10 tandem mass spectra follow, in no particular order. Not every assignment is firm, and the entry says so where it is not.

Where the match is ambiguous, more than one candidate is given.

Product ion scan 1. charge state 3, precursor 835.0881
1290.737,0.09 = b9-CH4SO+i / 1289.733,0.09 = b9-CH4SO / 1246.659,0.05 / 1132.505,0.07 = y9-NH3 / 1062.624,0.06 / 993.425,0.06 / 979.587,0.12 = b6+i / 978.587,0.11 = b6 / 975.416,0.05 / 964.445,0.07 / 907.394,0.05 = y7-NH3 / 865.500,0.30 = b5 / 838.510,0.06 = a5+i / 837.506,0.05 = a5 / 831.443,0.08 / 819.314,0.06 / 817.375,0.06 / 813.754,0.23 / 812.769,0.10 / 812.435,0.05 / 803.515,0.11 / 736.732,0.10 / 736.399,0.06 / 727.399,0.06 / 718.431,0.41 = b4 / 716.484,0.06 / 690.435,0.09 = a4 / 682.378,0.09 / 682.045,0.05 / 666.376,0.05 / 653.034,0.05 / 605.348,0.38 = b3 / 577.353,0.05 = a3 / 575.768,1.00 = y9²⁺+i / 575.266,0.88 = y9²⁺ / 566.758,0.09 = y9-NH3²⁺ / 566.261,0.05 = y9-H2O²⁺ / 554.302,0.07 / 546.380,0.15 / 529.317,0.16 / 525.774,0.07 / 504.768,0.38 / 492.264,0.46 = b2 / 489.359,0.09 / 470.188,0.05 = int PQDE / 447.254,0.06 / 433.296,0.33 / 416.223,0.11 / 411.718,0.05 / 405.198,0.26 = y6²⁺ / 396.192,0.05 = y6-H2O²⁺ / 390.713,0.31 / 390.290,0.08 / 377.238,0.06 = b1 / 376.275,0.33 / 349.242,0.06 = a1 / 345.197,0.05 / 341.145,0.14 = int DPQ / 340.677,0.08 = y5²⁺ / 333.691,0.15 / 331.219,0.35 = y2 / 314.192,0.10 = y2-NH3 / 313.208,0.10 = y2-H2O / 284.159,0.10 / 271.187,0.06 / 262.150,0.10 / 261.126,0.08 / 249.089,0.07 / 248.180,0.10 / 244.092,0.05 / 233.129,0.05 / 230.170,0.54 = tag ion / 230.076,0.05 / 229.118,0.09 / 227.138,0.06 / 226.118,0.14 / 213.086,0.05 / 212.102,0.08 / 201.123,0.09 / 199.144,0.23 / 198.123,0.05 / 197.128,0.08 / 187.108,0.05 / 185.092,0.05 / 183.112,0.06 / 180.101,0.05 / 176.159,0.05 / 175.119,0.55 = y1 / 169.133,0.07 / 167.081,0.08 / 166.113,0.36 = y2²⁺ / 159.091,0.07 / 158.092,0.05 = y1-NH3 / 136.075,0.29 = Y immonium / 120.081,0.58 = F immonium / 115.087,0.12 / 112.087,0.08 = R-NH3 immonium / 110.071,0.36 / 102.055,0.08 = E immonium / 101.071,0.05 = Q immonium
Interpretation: (tmt)-FDLIFLM(ox)LDPQDEAYDRR isolated at M+1
Match confidence: 99%
PTMs: a TMT 6/10/11-plex tag on the N-terminus and oxidation on M7
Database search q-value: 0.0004
Protein's organism: Mus musculus
Neutral mass: 2502.242 Da (M+1 peak)

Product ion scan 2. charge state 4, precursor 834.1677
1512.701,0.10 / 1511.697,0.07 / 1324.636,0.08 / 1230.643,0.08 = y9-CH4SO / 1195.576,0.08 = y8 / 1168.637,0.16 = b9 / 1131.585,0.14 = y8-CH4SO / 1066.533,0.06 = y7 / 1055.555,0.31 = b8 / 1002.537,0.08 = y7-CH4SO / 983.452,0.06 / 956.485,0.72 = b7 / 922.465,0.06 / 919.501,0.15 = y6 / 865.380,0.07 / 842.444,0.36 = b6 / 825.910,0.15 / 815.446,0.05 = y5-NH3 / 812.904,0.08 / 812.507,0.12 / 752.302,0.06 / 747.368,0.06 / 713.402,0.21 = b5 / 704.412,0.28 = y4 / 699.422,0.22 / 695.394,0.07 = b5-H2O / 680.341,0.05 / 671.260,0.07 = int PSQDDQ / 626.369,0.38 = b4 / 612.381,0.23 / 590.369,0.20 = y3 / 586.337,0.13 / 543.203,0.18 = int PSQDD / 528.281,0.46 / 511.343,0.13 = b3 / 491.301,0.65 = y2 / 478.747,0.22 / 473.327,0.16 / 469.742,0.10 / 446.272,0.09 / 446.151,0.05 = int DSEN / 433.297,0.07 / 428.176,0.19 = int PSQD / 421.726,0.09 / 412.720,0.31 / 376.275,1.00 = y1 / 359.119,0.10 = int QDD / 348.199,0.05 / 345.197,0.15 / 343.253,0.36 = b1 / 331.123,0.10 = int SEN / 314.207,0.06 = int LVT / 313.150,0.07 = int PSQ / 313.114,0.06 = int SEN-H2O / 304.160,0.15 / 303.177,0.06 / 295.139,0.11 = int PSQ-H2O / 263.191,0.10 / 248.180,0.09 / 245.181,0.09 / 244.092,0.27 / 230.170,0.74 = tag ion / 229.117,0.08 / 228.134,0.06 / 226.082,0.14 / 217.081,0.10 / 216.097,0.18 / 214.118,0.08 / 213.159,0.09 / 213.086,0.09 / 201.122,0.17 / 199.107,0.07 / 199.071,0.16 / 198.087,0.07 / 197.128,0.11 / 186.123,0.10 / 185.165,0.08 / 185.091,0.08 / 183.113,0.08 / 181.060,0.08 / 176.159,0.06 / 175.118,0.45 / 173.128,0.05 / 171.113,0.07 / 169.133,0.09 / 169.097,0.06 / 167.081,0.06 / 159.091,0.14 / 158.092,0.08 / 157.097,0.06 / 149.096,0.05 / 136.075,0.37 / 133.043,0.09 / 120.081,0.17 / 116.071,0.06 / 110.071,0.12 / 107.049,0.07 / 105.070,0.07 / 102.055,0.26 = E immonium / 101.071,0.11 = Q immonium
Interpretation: (tmt)-LPADSENVLVTPSQDDQVEM(ox)SQNVDK(tmt) isolated at M+1
Match confidence: 95%
PTMs: a TMT 6/10/11-plex tag on the N-terminus, oxidation on M20 and a TMT 6/10/11-plex tag on K26
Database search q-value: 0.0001
Neutral mass: 3332.642 Da (M+1 peak)

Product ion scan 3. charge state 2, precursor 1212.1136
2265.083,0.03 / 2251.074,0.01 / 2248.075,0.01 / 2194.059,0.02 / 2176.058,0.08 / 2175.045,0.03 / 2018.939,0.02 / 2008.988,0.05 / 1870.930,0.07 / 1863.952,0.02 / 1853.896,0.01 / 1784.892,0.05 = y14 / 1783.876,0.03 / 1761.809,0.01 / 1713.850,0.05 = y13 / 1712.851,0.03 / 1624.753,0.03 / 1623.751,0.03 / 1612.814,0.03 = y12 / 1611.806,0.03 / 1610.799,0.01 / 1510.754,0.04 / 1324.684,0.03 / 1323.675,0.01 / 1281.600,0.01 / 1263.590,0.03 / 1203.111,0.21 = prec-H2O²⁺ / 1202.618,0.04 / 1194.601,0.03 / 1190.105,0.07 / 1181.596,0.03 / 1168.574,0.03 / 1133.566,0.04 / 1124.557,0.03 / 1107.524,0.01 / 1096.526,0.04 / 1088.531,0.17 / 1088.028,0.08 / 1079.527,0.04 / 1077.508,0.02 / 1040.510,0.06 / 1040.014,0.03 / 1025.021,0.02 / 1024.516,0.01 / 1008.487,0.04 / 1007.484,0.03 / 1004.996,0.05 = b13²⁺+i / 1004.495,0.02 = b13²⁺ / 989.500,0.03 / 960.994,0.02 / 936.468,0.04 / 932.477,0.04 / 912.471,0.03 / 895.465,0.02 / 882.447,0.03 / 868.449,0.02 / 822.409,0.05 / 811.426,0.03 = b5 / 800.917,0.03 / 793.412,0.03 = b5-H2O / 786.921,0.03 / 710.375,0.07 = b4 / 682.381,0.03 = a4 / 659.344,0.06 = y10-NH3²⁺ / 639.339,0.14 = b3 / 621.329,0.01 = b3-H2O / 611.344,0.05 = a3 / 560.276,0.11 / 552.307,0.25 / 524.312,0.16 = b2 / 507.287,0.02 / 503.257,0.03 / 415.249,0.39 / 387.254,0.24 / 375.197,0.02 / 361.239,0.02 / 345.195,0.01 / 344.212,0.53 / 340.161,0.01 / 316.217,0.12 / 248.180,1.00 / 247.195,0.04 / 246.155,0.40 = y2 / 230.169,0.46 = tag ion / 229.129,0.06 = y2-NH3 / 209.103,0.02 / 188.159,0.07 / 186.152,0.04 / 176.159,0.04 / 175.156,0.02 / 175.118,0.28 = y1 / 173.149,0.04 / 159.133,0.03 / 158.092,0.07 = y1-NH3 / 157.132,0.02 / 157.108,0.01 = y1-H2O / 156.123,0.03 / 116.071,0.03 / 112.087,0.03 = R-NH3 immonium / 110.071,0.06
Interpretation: (tmt)-FFDATYDGK(tmt)EYDPVAAR
Match confidence: 40%
Alternative assignments: something else (prob. 60%)
Neutral mass: 2422.213 Da

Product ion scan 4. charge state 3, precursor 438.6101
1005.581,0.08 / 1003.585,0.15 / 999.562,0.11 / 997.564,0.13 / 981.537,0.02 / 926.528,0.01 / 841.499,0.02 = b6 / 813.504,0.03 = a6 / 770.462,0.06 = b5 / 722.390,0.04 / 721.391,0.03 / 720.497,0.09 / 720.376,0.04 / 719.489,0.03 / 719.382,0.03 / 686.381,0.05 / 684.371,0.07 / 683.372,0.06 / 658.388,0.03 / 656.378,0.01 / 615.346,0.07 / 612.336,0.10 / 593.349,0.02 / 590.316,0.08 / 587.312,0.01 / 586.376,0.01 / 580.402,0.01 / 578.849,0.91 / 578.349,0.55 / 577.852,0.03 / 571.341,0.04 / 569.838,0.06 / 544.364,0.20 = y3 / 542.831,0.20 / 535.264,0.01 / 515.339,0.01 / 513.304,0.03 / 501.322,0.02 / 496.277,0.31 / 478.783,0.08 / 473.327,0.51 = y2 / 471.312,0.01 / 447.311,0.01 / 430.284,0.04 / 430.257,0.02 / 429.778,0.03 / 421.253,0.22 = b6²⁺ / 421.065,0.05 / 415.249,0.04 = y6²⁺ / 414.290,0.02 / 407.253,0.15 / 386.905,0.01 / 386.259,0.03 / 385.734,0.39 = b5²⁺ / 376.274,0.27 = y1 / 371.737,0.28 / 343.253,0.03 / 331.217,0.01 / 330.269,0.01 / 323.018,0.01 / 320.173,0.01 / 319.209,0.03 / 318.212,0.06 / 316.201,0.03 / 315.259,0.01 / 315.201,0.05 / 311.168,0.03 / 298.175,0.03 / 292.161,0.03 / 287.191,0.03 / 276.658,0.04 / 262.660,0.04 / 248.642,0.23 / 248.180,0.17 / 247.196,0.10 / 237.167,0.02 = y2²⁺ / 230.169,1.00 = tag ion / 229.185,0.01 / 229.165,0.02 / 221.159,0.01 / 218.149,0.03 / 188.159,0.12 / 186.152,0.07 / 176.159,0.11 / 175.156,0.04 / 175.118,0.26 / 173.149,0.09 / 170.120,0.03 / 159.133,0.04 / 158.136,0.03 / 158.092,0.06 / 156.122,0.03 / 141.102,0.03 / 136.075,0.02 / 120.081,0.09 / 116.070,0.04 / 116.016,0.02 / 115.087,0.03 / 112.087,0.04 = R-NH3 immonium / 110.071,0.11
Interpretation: (tmt)-VRN(deam)VAAPK(tmt)
Match confidence: 70%
Alternative assignments: something else (prob. 30%)
Neutral mass: 1312.808 Da

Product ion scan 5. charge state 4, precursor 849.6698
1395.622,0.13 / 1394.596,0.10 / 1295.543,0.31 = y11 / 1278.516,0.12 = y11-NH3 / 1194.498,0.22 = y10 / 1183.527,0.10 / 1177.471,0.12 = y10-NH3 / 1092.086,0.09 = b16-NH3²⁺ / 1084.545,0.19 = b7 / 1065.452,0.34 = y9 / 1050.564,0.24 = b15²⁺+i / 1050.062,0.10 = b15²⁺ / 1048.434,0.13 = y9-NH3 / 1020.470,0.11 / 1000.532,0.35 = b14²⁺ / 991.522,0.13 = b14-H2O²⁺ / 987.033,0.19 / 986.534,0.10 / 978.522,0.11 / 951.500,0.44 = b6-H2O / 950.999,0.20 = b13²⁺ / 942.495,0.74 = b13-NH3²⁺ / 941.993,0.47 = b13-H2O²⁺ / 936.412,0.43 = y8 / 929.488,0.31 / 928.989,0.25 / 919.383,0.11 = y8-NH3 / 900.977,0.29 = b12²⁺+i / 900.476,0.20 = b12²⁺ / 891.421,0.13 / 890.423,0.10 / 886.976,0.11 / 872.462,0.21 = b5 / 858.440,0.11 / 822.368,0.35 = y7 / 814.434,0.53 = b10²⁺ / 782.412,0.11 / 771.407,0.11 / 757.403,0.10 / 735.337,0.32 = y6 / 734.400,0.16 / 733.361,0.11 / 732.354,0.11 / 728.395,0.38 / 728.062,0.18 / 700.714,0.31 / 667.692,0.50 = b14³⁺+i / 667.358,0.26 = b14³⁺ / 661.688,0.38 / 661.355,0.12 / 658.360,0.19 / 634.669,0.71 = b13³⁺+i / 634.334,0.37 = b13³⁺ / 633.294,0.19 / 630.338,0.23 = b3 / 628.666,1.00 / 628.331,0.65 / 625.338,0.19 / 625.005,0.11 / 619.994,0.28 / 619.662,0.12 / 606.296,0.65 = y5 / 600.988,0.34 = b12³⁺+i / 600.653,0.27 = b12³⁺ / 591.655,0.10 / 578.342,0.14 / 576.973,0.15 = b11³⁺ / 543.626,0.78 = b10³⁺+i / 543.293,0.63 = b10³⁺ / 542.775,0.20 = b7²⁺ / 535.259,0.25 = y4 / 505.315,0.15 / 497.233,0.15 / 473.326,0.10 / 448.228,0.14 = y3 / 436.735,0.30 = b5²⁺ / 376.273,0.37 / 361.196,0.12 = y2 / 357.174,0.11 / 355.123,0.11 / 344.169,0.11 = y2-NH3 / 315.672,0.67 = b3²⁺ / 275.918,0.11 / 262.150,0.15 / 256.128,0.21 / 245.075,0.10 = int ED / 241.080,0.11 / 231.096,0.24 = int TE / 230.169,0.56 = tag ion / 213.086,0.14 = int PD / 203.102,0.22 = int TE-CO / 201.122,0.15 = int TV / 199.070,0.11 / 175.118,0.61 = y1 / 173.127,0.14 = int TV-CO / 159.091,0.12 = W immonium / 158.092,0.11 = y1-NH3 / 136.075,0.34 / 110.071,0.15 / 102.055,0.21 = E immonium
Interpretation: (tmt)-REDLEPDK(tmt)ADTATVVTEENSEASSWR isolated at M+2
Match confidence: 99%
PTMs: a TMT 6/10/11-plex tag on the N-terminus and a TMT 6/10/11-plex tag on K8
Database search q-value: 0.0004
Protein's organism: Mus musculus
Neutral mass: 3394.650 Da (M+2 peak)

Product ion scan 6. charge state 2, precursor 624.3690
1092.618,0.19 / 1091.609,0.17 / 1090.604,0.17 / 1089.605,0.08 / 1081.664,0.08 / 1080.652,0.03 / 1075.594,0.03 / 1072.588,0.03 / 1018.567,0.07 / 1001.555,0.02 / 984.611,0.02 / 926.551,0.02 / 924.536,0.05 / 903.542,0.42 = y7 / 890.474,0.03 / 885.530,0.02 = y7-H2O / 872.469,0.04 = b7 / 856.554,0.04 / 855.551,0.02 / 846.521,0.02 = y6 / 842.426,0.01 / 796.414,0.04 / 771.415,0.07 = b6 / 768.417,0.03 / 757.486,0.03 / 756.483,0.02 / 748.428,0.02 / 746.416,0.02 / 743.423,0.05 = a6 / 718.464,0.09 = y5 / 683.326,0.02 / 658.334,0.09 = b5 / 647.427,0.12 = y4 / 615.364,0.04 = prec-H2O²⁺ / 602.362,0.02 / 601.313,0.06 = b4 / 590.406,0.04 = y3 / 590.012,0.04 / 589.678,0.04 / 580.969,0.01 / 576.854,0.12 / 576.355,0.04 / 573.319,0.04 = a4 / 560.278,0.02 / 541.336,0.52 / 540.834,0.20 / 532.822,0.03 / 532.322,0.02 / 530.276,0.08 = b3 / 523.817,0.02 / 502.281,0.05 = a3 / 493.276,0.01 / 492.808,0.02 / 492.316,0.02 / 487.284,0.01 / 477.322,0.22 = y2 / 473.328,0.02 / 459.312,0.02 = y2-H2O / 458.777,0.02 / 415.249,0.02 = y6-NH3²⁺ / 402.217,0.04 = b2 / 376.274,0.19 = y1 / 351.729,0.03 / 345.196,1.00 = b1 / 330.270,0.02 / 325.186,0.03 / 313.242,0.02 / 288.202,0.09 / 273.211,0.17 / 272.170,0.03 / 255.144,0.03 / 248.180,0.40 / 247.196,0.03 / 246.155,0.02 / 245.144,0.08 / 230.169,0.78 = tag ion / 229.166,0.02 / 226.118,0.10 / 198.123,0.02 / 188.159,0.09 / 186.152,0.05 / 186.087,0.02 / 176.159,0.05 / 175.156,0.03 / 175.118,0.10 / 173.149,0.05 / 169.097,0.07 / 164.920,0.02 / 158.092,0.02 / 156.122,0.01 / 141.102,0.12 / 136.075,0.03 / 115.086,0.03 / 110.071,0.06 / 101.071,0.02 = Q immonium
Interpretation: (tmt)-N(deam)GQAGITK(tmt)
Match confidence: 99%
PTMs: a TMT 6/10/11-plex tag on the N-terminus, deamidation on N1 and a TMT 6/10/11-plex tag on K8
Precursor error: -4.2 ppm
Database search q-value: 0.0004
Protein's organism: Mus musculus
Neutral mass: 1246.723 Da

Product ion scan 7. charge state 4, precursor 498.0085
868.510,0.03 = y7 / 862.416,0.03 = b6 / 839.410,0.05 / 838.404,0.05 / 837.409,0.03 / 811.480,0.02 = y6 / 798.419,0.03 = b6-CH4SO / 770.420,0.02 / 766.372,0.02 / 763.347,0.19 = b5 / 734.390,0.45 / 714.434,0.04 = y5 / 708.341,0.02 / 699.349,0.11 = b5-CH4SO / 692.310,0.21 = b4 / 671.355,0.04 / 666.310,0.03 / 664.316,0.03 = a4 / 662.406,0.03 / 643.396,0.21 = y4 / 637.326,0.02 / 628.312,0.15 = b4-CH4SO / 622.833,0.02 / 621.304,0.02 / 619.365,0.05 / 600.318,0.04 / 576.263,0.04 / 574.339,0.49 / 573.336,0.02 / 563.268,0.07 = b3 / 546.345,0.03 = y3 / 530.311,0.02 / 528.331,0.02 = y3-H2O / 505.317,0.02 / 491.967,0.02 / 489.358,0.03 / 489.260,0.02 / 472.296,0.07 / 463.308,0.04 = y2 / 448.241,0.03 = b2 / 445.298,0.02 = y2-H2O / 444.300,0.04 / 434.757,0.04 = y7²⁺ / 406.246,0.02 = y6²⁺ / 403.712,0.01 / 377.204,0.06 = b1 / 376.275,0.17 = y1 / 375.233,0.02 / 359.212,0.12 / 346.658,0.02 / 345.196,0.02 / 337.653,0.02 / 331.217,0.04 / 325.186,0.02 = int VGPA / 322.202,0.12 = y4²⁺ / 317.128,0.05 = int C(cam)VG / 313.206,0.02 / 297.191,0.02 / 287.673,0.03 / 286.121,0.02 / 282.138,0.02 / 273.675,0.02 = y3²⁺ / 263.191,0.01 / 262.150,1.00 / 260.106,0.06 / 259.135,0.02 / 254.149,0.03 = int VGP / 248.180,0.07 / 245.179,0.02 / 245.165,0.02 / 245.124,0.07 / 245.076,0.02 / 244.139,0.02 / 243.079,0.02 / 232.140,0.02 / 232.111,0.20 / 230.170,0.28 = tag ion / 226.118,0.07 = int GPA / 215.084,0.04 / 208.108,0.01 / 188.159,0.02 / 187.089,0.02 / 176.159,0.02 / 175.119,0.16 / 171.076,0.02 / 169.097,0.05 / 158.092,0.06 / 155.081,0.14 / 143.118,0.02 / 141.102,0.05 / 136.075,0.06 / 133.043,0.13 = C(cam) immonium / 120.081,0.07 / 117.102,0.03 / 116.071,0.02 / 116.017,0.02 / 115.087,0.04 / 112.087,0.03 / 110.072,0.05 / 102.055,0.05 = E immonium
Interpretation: (tmt)-M(ox)ADEAVC(cam)VGPAPT(-h2o)SK(tmt)
Match confidence: 60%
Alternative assignments: (tmt)-M(ox)ADEAVC(cam)VGPAPTS(-h2o)K(tmt) (prob. 25%)
The peaks do not settle the modification site.
Protein's organism: Mus musculus
Neutral mass: 1988.005 Da

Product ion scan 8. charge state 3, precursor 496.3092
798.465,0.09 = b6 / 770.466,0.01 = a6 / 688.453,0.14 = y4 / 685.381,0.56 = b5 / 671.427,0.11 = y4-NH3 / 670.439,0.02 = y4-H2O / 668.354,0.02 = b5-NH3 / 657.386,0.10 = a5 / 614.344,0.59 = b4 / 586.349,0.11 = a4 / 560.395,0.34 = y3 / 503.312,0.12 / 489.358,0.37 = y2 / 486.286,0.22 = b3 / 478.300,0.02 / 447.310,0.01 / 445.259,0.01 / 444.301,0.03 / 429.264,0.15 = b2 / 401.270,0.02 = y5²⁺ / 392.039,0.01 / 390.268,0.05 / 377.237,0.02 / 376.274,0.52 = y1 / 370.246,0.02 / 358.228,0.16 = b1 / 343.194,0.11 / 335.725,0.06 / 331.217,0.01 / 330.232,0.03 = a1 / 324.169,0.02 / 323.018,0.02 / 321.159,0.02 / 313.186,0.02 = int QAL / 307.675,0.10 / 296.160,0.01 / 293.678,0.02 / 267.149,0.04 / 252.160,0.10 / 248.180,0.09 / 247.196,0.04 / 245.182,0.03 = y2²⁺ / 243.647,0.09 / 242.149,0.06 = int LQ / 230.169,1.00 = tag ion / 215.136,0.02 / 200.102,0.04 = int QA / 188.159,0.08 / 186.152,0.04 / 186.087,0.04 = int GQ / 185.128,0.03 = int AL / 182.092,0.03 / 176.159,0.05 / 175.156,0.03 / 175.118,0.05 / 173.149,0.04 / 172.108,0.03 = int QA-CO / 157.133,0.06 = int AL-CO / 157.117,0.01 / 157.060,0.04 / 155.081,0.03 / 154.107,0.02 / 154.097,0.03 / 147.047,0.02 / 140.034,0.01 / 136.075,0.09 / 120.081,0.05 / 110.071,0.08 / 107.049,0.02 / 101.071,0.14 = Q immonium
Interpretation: (tmt)-QAGQALQALK(tmt) isolated at M+1
Match confidence: 99%
PTMs: a TMT 6/10/11-plex tag on the N-terminus and a TMT 6/10/11-plex tag on K10
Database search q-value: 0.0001
Protein's organism: Mus musculus
Neutral mass: 1485.906 Da (M+1 peak)

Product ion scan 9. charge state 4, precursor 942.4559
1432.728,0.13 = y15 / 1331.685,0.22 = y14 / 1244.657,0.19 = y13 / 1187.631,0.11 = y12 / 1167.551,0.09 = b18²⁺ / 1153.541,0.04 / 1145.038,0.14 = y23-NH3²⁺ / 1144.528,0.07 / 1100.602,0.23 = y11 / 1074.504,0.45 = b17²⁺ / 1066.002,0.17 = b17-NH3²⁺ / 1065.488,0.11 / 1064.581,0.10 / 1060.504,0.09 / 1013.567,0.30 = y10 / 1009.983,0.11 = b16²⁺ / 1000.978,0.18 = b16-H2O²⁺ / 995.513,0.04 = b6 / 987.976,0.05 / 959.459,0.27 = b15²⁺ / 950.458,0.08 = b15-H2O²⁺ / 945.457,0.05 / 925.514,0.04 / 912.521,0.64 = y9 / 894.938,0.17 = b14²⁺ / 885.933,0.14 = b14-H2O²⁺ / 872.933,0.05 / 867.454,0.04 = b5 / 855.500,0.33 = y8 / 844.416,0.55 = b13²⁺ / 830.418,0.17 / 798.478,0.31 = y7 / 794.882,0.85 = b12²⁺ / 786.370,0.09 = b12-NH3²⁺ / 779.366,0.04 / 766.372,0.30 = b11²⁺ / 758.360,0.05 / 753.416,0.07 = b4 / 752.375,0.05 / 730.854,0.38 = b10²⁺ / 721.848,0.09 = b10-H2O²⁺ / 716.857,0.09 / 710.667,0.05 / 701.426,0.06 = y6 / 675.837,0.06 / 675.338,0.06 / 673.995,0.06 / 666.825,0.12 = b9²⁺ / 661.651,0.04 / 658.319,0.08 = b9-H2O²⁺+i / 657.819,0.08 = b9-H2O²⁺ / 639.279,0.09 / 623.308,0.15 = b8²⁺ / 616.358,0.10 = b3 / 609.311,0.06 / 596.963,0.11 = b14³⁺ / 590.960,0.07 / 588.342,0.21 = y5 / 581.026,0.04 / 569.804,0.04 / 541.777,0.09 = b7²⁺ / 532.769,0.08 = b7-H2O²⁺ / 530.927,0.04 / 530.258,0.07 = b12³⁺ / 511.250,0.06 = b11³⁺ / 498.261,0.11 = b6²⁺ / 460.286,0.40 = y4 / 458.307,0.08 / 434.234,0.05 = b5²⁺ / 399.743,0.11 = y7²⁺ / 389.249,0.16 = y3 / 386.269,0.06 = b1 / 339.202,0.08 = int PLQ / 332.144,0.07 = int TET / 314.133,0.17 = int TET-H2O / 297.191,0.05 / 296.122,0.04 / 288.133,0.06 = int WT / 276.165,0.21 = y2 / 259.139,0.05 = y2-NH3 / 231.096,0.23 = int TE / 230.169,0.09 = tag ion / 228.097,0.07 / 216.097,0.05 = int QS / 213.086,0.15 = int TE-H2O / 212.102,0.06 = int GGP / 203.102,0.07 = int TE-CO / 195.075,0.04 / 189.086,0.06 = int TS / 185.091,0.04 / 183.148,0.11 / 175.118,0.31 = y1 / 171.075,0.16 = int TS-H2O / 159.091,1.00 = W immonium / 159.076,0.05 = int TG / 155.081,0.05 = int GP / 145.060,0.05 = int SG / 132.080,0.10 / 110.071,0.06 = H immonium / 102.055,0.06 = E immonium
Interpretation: (tmt)-RTEHNQSYSQAGVTETEWTSGSSTGGPLQALTR isolated at M+1
Match confidence: 99%
PTMs: a TMT 6/10/11-plex tag on the N-terminus
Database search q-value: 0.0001
Protein's organism: Mus musculus
Neutral mass: 3765.794 Da (M+1 peak)

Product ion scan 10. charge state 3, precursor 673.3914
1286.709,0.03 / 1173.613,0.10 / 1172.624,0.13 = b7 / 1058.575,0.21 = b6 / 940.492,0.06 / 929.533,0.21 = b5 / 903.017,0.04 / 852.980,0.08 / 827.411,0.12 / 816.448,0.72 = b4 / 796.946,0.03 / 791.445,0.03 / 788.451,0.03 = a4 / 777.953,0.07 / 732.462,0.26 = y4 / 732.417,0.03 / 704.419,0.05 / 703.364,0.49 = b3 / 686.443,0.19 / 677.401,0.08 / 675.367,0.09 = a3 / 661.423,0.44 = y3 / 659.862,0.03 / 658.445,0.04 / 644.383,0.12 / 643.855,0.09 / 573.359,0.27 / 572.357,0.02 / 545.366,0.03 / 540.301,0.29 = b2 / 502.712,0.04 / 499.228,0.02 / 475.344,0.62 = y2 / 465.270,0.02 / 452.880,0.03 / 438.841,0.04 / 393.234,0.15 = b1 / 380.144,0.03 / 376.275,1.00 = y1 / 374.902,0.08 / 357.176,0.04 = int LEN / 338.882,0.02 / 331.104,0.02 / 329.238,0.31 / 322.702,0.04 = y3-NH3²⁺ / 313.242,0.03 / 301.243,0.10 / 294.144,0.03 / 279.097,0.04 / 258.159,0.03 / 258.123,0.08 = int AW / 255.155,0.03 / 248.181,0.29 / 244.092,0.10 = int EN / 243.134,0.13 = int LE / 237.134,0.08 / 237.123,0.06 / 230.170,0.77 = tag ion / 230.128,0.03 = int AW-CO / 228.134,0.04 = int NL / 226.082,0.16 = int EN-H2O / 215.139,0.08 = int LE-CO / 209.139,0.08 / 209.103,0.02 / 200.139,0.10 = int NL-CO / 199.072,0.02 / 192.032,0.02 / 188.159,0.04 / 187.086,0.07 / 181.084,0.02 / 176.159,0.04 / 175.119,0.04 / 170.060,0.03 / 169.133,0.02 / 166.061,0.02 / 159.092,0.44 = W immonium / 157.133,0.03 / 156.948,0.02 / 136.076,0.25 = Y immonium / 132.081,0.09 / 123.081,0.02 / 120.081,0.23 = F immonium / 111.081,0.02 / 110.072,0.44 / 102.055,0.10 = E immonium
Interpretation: (tmt)-YFYLLENLAWVK(tmt) isolated at M+1
Match confidence: 80%
Alternative assignments: (tmt)-YFYLLENIAWVK(tmt) isolated at M+1 (prob. 15%)
Mass alone cannot separate the I and L versions.
Neutral mass: 2017.152 Da (M+1 peak)

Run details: Sample source (organism): Mus musculus. Recorded for this sample: material: CD4+ T cell blasts; extract: streptavidin affinity purification; mixed: p110δ-AviTag vs control pull-down, unstimulated vs TCR-stimulated. The peptides come from proteins digested with trypsin. These are HCD spectra acquired on Q Exactive Plus.